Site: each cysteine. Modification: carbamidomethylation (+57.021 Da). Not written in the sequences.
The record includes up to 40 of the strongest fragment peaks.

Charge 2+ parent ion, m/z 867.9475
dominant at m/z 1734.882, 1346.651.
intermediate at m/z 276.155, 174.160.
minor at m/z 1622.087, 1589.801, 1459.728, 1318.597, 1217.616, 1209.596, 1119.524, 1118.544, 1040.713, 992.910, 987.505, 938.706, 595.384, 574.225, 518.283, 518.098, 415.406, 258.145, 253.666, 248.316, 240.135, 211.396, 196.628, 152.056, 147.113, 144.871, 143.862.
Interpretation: [Gln->pyro-Glu]-QNYVFRPVMVEIEK
Estimated confidence: 0.90
PTMs: cyclisation to pyroglutamate on the N-terminus
Molecular formula: C80H123N19O22S
Theoretical neutral mass: 1733.8811 Da
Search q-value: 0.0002
Protein match: DNA repair protein brc-2 (brc-2, G5EG86)
Species: Caenorhabditis elegans
Residues whose order the peaks leave open: Q1-V8
Fragment ions: y1 147.113 | y2 276.155 | y4 518.283 | b8 987.505 | b9 1118.544 | b10 1217.616 | b11 1346.651 | b12 1459.728 | y2-H2O 258.145 | prec 1734.882

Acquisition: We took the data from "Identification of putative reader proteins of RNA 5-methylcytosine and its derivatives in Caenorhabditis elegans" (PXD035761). The sample under study is from Caenorhabditis elegans. Experimental condition: material: whole worm lysate, RNA bait pulldown; time: gravid adult; medium: NGM plates with E. coli HB101. Digest: trypsin. MS/MS acquired on Q Exactive. Processing: isotope clusters collapsed and converted to charge 1; other peaks left as measured.